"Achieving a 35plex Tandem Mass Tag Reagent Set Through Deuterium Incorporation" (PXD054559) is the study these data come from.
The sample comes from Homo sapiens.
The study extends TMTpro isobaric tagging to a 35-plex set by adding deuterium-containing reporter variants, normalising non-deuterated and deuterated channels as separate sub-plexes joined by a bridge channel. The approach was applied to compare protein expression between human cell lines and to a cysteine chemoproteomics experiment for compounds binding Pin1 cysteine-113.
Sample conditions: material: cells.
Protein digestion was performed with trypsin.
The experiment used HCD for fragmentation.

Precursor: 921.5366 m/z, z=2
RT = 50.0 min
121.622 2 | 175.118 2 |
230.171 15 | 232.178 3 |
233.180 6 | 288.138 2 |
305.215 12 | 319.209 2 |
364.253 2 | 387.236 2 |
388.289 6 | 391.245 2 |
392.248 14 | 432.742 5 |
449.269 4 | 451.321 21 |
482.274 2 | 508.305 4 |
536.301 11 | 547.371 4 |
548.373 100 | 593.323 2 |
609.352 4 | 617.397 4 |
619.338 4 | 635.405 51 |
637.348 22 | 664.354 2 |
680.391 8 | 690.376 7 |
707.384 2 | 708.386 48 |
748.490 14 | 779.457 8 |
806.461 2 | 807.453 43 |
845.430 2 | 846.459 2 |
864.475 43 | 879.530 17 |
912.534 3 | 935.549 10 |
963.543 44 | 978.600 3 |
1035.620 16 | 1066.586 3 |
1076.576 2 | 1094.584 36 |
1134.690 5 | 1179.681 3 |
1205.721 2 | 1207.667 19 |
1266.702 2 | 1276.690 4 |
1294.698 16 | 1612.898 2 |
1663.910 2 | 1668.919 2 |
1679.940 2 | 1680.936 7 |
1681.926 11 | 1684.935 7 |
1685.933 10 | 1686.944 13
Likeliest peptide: (tmtpro)-SGSTAVGVMISPK(tmtpro) (almost certain)
Monoisotopic mass: 1841.0578 Da; Precursor mass error: +0.5 ppm; Backbone bonds with an ion: 12 of 12; Residues whose order the peaks leave open: none
Annotated peaks:
451.32: y(1)
548.37: y(2)
635.41: y(3)
748.49: y(4)
879.53: y(5)
978.60: y(6)
1035.62: y(7)
1134.69: y(8)
1205.72: y(9)
392.25: b(1)
449.27: b(2)
536.30: b(3)
637.35: b(4)
708.39: b(5)
807.45: b(6)
864.48: b(7)
963.54: b(8)
1094.58: b(9)
1207.67: b(10)
1294.70: b(11)
617.40: y(3)-H2O
619.34: b(4)-H2O
690.38: b(5)-H2O
846.46: b(7)-H2O
1076.58: b(9)-H2O
1276.69: b(11)-H2O
364.25: a(1)
508.31: a(3)
609.35: a(4)
680.39: a(5)
779.46: a(6)
935.55: a(8)
1066.59: a(9)
1179.68: a(10)
1266.70: a(11)
912.53: precursor-H2O++
288.14: GVM internal
305.22: tag ion